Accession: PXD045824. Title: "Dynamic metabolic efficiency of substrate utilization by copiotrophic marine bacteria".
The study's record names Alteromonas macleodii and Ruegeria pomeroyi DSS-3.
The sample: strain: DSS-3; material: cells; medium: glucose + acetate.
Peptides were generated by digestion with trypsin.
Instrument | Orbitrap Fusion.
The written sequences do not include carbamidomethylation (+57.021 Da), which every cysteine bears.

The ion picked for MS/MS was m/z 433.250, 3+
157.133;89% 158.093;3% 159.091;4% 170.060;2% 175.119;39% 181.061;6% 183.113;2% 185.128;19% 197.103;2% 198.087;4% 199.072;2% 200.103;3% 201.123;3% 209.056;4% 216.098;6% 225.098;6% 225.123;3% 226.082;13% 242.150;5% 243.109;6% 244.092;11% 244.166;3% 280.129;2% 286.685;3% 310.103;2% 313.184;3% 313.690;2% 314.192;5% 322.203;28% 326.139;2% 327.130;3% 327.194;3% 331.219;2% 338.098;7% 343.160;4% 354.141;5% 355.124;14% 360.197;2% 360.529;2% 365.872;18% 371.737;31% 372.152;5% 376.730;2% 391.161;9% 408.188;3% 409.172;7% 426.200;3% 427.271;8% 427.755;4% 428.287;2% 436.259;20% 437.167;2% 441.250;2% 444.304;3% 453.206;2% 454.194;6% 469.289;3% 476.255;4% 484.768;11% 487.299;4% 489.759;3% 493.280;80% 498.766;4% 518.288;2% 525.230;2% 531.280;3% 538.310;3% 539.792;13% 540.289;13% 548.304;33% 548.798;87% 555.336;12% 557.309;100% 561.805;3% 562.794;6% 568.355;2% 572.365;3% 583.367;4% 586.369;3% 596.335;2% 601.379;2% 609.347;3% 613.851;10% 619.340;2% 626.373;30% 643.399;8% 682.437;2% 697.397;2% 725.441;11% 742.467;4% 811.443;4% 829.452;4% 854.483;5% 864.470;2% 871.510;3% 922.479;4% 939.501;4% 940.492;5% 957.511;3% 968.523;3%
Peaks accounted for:
- 175.119: y1
- 331.219: y2
- 444.304: y3
- 572.365: y4
- 286.685: y4^2
- 643.399: y5
- 322.203: y5^2
- 742.467: y6
- 371.737: y6^2
- 871.510: y7
- 436.259: y7^2
- 493.280: y8^2
- 557.309: y9^2
- 613.851: y10^2
- 185.128: b2
- 313.184: b3
- 158.093: y1-NH3
- 314.192: y2-NH3
- 555.336: y4-NH3
- 626.373: y5-NH3
- 313.690: y5-NH3^2
- 725.441: y6-NH3
- 854.483: y7-NH3
- 968.523: y8-NH3
- 484.768: y8-NH3^2
- 548.304: y9-H2O^2
- 548.798: y9-NH3^2
- 157.133: a2
- 200.103: internal-AQ
- 216.098: internal-NE-CO
- 226.082: internal-NE-H2O
- 242.150: internal-LQ
- 243.109: internal-QN
- 244.092: internal-NE
- 343.160: internal-NEV
- 354.141: internal-QNE-H2O
- 372.152: internal-QNE
- 469.289: internal-AQLR
First choice: ALQNEVAQLRR
Conf.: confident, 99%
Could also be: none
PTMs: none; Molecular formula: C54H96N20O17; Calculated monoisotopic mass: 1296.7262 Da; Intensity explained: 74%; Cleavages seen: 10 of 10; From protein: Alanine--tRNA ligase (alaS, Q5LRU1); Protein positions: 755-765; Species: Ruegeria pomeroyi; Order not fixed by the main ion series: none